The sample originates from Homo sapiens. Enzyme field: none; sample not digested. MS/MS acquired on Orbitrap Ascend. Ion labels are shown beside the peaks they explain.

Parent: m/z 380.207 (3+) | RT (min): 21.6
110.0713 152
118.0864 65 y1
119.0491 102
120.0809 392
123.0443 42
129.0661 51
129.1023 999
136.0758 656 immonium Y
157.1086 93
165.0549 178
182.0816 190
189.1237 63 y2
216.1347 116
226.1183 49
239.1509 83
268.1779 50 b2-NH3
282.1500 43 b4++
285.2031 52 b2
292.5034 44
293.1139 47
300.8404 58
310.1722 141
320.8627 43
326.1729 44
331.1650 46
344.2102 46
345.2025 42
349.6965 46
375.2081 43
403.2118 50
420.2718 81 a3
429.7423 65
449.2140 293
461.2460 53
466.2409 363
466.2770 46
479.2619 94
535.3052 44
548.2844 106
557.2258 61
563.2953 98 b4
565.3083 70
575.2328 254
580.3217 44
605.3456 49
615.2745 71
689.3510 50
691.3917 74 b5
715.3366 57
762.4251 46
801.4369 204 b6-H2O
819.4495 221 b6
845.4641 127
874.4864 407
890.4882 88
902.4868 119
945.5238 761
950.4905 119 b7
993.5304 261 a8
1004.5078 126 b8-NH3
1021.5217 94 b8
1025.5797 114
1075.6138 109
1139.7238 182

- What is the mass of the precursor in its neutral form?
  Neutral mass = 3 × (m/z − 1.00728) = 1137.599 Da.

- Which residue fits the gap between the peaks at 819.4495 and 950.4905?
  The difference is 131.0410, which corresponds to methionine (M), residue mass 131.0405.

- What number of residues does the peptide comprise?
  The peptide has 9 residues.

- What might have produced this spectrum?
  * RKYDKQMAV (very high)

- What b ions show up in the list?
  b2, b4, b5, b6, b7 and b8.

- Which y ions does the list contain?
  y1 and y2.

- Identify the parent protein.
  Mediator of RNA polymerase II transcription subunit 13-like (MED13L, Q71F56), residues 523 to 531.